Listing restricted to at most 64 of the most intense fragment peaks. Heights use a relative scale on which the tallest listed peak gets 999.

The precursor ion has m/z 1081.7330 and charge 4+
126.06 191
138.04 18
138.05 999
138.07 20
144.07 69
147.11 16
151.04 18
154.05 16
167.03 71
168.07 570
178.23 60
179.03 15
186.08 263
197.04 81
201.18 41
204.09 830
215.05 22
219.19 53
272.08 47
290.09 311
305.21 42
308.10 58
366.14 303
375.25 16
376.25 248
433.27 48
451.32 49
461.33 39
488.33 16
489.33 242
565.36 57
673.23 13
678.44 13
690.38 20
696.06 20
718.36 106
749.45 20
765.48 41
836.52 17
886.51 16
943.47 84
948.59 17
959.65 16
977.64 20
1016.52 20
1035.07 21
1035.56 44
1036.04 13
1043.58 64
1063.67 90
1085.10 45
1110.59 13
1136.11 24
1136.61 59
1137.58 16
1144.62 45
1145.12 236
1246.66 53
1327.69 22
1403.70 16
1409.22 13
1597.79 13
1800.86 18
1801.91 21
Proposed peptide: [+304.2054]-AIPYHSYN[+2236.7623]ASINK[+304.2054] at M+1
Reliability: 0.90
Molecular formula: C165[13C]14H284N30[15N]2O89
Explained intensity: 76%
Cleavages seen: 10 of 12
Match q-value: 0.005
Protein: Coagulation factor IX (F9, P00741)
Taxon: Bos taurus
Ions assigned:
ion	m/z
y1	451.32
y2	565.36
y3	678.44
y4	765.48
y5	836.52
b1	376.25
b2	489.33
b4	749.45
b5	886.51
b7	1136.61
a2	461.33
ox HexNAc fragment	138.05
ox HexNAc fragment	144.07
ox HexNAc-2H2O	168.07
ox HexNAc-H2O	186.08
ox HexNAc	204.09
ox NeuGc-H2O	290.09
ox NeuGc	308.10
ox HexHexNAc	366.14
Y0^3	696.06
Y0^2	1043.58
Y1^2	1145.12
Y2^2	1246.66
Y3^2	1327.69
whole tag	305.21

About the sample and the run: This sample is of Bos taurus origin. Sample conditions: material: serum; extract: abundant protein depletion (ProteoMiner), tryptic peptides. The protease used was trypsin. Spectra were acquired by HCD fragmentation; the instrument was LTQ Orbitrap.